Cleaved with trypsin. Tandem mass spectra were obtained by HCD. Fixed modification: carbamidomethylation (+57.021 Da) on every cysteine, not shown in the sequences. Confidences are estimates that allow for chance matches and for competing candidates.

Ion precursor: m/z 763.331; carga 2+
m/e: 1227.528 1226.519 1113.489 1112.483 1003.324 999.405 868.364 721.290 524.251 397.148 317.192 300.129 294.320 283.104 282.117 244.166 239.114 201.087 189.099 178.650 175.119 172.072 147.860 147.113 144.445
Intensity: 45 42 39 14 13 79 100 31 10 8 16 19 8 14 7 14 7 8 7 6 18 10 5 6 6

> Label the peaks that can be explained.
175.12 y1 +R, 317.19 y3 +AA, 721.29 y6 +CED, 868.36 y7 +F, 999.41 y8 +M, 1112.48 y9 +L, 1226.52 y10 +N, 172.07 b2 +NG, 300.13 b3 +Q, 282.12 b3-H2O, 283.10 b3-NH3, 397.15 b4-NH3, 1227.53 y10 isotope

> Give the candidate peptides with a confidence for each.
NGQNLMFCEDAAR (confidence 0.99)